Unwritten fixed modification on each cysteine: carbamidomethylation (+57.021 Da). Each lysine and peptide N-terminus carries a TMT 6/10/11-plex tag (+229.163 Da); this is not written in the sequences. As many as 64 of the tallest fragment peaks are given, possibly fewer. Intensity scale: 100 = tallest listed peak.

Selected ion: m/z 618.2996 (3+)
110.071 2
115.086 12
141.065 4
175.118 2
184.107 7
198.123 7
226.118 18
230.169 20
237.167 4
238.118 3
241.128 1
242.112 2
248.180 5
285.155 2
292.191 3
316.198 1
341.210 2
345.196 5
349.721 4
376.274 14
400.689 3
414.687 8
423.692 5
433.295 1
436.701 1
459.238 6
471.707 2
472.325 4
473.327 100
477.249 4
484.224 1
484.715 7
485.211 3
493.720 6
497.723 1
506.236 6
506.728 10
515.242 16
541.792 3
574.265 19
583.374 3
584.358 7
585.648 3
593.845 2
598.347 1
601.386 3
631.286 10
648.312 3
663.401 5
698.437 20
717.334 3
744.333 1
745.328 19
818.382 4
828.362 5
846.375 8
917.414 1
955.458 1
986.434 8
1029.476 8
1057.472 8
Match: DGGDGNTAS(+79.97)APQPK
ID confidence: 99%
Mods: phosphorylation on S9 | Formula: C68[13C]8H124N19[15N]2O30P | Theoretical neutral mass: 1851.8770 Da | Precursor mass error: +0.0 ppm | Intensity explained: 66% | Backbone bonds with an ion: 11 of 13 | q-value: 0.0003 | From protein: Fungal lipase-type domain-containing protein (CHLRE_09g390615v5, A0A2K3DE56) | Residues: 11-24 | Taxon: Chlamydomonas reinhardtii | Observed mass: 1851.877 Da
Interpreted peaks:
110.071 2 unassigned
115.086 12 unassigned
141.065 4 unassigned
175.118 2 unassigned
184.107 7 unassigned
198.123 7 int(PQ-CO)
226.118 18 int(PQ)
230.169 20 whole tag
237.167 4 y2^2+
238.118 3 unassigned
241.128 1 unassigned
242.112 2 unassigned
248.180 5 unassigned
285.155 2 unassigned
292.191 3 unassigned
316.198 1 unassigned
341.210 2 y4-NH3^2+
345.196 5 b1
349.721 4 y4^2+
376.274 14 y1
400.689 3 unassigned
414.687 8 unassigned
423.692 5 unassigned
433.295 1 unassigned
436.701 1 unassigned
459.238 6 b3
471.707 2 unassigned
472.325 4 unassigned
473.327 100 y2
477.249 4 unassigned
484.224 1 unassigned
484.715 7 unassigned
485.211 3 unassigned
493.720 6 unassigned
497.723 1 unassigned
506.236 6 unassigned
506.728 10 unassigned
515.242 16 unassigned
541.792 3 unassigned
574.265 19 b4
583.374 3 y3-H2O
584.358 7 y3-NH3
585.648 3 unassigned
593.845 2 unassigned
598.347 1 unassigned
601.386 3 y3
631.286 10 b5
648.312 3 unassigned
663.401 5 unassigned
698.437 20 y4
717.334 3 y12-H2O^2+
744.333 1 unassigned
745.328 19 b6
818.382 4 a7
828.362 5 b7-H2O
846.375 8 b7
917.414 1 b8
955.458 1 unassigned
986.434 8 b9-H3PO4
1029.476 8 unassigned
1057.472 8 b10-H3PO4

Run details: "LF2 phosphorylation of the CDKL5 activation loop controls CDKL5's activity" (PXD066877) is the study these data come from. Organism(s): Chlamydomonas reinhardtii. Sample details: method: TMT 6-plex, Q Exactive Plus. Proteins were digested with trypsin. Acquired with HCD fragmentation.